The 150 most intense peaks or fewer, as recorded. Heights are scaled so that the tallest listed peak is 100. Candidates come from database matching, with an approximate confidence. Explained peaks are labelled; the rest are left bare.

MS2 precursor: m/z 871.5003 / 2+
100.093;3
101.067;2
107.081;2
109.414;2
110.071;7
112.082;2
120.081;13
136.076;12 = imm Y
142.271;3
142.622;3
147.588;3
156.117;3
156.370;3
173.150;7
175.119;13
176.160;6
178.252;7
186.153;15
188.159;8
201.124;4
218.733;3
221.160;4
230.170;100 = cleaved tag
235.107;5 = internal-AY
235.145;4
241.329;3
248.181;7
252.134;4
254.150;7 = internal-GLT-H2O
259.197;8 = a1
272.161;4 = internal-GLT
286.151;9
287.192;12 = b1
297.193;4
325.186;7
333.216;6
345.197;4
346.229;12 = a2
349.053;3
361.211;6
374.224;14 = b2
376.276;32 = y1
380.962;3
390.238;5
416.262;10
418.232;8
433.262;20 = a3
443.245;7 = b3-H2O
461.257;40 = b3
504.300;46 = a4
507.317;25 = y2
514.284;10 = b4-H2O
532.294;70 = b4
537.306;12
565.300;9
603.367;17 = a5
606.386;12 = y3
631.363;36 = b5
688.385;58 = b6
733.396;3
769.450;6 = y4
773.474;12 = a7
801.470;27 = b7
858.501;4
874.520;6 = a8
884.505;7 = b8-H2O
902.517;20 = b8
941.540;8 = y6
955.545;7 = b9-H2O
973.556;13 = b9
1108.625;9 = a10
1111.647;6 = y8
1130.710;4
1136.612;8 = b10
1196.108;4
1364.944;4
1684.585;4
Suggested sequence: (tmt)-GSSAVGLTAYVMK(tmt)
Conf.: 0.99
PTMs: a TMT 6/10/11-plex tag on the N-terminus and a TMT 6/10/11-plex tag on K13
Precursor error: +0.6 ppm
Cleavages seen: 12 of 12
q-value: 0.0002
Source protein: DNA replication licensing factor MCM4 (MCM4, P33991)
Residues: 537-549
Measured neutral mass: 1740.986 Da
Residues the ladder does not order: none

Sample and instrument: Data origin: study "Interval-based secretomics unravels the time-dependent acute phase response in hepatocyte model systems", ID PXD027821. The biological source of the sample is Homo sapiens. Sample conditions: material: secretome (cell culture supernatant). Digest: trypsin. Acquisition instrument: Q Exactive.